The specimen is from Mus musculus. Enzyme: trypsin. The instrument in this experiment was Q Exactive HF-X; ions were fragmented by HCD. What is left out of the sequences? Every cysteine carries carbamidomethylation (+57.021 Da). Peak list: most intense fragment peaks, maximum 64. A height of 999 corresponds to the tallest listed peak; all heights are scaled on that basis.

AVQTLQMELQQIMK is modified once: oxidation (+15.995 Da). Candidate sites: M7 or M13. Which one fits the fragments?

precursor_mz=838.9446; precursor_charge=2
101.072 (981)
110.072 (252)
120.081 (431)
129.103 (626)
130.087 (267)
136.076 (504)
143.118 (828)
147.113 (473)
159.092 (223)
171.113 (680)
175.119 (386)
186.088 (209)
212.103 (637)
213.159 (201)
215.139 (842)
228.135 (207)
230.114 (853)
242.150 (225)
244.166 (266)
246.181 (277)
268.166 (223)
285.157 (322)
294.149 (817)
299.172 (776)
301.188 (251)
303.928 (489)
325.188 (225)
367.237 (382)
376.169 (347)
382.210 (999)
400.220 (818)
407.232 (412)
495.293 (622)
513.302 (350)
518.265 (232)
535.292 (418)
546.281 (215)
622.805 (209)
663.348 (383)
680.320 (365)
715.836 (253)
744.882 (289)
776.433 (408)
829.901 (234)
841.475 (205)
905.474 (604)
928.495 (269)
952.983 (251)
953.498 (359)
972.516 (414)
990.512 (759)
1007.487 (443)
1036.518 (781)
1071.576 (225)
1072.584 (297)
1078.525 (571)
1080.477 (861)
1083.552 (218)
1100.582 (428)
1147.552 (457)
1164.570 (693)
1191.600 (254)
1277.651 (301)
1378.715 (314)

Supporting ion data: y2 at 294.149, y4 at 535.292 and y7 at 905.474. Fit: M13, not M7. AVQTLQMELQQIM(ox)K, modified at M13.

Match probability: 0.90
Annotated peaks: 101.07 [immonium Q], 129.10 [y1-H2O], 130.09 [y1-NH3], 143.12 [a2], 147.11 [y1], 171.11 [b2], 212.10 [QT-H2O internal], 215.14 [TL internal], 228.14 [VQ internal], 230.11 [QT internal], 242.15 [LQ internal], 294.15 [y2], 299.17 [b3], 382.21 [b4-H2O], 400.22 [b4], 407.23 [y3], 495.29 [b5-H2O], 513.30 [b5], 518.27 [y4-NH3], 535.29 [y4], 663.35 [y5], 744.88 [y12-H2O++], 776.43 [y6], 841.48 [y7-CH4SO], 905.47 [y7], 972.52 [y8-CH4SO], 1036.52 [y8], 1100.58 [y9-CH4SO], 1147.55 [y9-NH3], 1164.57 [y9], 1277.65 [y10], 1378.72 [y11]